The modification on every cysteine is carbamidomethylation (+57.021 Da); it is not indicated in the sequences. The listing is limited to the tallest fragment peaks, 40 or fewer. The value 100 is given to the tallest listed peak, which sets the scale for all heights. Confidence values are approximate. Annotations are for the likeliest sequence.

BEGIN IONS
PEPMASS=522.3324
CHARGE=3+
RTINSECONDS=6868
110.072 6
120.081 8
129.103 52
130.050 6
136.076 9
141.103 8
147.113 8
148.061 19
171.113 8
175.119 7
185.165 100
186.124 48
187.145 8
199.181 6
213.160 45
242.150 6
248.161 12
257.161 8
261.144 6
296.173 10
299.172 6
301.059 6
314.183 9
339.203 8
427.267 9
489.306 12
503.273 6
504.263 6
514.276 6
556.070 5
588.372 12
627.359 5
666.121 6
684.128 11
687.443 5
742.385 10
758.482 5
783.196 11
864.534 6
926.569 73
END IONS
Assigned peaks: 147.113 y(1) +K; 248.161 y(2) +T; 489.306 y(4) +LQ; 588.372 y(5) +V; 687.443 y(6) +V; 758.482 y(7) +A; 926.569 y(9) +PA; 213.160 b(2) +VI; 129.103 y(1)-H2O; 185.165 a(2); 171.113 int IG; 186.124 int GK; 242.150 int LQ; 257.161 int AGK; 299.172 int IGAG; 314.183 int GAGK; 339.203 int PAAV
Rank 1: VIIGAGKPAAVVLQTK
Chance of being right: 0.99
Close rivals: none
Formula: C72H129N19O19
Intensity explained: 70%
Source protein: Neutral alpha-glucosidase AB (GANAB, Q14697)
Taxon: Homo sapiens
Observed mass: 1563.975 Da
Stretches of unproven order: V1-I2, I3-K7, P8-A9, L13-Q14

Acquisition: Sample organism: Homo sapiens. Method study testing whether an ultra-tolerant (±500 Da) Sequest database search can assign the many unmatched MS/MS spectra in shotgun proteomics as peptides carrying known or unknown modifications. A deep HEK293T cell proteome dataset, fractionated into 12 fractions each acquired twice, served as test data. HEK293T cell lysate digested and fractionated offline into 12 fractions; each fraction analysed by LC-MS/MS on a Q Exactive in duplicate (A/B). Sample details: strain: HEK293T; material: cells; method: Q Exactive, data-dependent MS/MS. Spectra were acquired by HCD fragmentation.